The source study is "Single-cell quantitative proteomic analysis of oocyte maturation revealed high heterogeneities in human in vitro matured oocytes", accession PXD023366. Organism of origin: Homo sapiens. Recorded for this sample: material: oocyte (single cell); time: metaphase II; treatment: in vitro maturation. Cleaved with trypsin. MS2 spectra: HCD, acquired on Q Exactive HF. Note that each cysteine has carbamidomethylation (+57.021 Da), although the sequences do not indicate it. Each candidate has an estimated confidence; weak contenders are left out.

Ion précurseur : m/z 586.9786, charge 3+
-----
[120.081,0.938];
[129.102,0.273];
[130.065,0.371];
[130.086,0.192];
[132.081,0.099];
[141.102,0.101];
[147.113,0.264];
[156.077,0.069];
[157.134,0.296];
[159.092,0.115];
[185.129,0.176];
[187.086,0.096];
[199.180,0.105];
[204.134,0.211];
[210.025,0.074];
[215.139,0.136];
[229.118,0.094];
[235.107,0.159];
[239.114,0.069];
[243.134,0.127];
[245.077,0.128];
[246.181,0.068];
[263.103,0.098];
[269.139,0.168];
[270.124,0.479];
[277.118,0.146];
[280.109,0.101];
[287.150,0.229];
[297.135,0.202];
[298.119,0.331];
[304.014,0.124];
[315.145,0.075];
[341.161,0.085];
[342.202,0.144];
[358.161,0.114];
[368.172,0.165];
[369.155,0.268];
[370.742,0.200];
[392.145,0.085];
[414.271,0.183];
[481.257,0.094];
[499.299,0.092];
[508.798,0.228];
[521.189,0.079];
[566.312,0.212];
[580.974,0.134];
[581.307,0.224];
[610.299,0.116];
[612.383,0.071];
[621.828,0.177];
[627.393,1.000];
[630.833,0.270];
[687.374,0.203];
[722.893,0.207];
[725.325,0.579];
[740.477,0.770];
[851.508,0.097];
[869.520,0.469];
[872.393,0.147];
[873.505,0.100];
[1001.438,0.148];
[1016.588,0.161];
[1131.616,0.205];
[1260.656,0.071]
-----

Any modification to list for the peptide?
No reportable modification.

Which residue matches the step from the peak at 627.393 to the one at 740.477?
For a gap of 113.084, the match is leucine or isoleucine (L/I), with residue mass 113.084.

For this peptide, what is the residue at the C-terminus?
Residue: lysine (K).

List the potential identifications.
QWALEDFEIGRPLGK
Posterior probability: 0.99

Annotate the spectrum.
627.393 [y6], 120.081 [imm(F)], 740.477 [y7], 725.325 [b6-H2O], 869.520 [y8], 298.119 [b2-NH3], 157.134 [int AL-CO], 129.102 [y1-H2O], 630.833 [y11++], 369.155 [b3-NH3], 147.113 [y1], 287.150 [a2], 508.798 [y9++], 581.307 [prec-NH3+++], 566.312 [y10++], 204.134 [y2], 722.893 [y13++], 1131.616 [y10], 687.374 [y12++], 297.135 [b2-H2O], 370.742 [y7++], 130.086 [y1-NH3], 414.271 [y4], 621.828 [y11-H2O++], 185.129 [int AL], 368.172 [b3-H2O], 1016.588 [y9], 235.107 [int DF-CO], 1001.438 [b8-H2O], 872.393 [b7-H2O], 277.118 [int FE], 215.139 [int LE-CO], 580.974 [prec-H2O+++], 245.077 [int ED], 243.134 [int LE], 610.299 [b5-H2O], 159.092 [imm(W)], 358.161 [int LED], 263.103 [int DF], 851.508 [y8-H2O], 481.257 [b4-H2O], 392.145 [int EDF], 521.189 [int EDFE], 315.145 [b2], 1260.656 [y11]

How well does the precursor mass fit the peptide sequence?
Theory gives m/z 586.9773; the error is then +2.2 ppm.

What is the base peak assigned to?
For m/z 627.393, the assignment is y6: the last 6 residues (GRPLGK), charge 1+.

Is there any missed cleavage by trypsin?
Zero.